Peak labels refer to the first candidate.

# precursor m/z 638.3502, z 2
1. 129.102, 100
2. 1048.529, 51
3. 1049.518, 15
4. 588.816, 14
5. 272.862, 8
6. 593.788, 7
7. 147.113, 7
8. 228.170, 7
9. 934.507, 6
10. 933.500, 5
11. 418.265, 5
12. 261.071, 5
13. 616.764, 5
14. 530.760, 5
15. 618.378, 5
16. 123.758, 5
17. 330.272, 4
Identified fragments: 129.102 y1-H2O | 147.113 y1 | 228.170 b2 | 418.265 y4 | 588.816 y10^2 | 618.378 y6 | 933.500 y8 | 934.507 y8 M+1 | 1048.529 y9
Likeliest peptide: VKDWETVGTLK
How sure: 99%
Modified residues: none; Elemental formula: C58H94N14O18; Intensity explained: 78%; Cleavages seen: 6 of 10; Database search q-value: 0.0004; Protein: Protein MAK11 (MAK11, P20484); Taxon: Saccharomyces cerevisiae; Observed mass: 1274.686 Da; Order taken from the database: W4-E5, T6-V7, G8-L10

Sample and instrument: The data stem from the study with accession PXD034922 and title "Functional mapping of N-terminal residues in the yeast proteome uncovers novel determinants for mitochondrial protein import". Species sampled: Saccharomyces cerevisiae. Sample details: strain: BY4741; material: cells; genotype: NAT3-protein A tagged; treatment: bait Nat3p (NatB); extract: IgG affinity purification of translating ribosomes (sel-TRAP). The proteins had been digested by trypsin. Acquisition details: instrument Q Exactive, fragmentation HCD.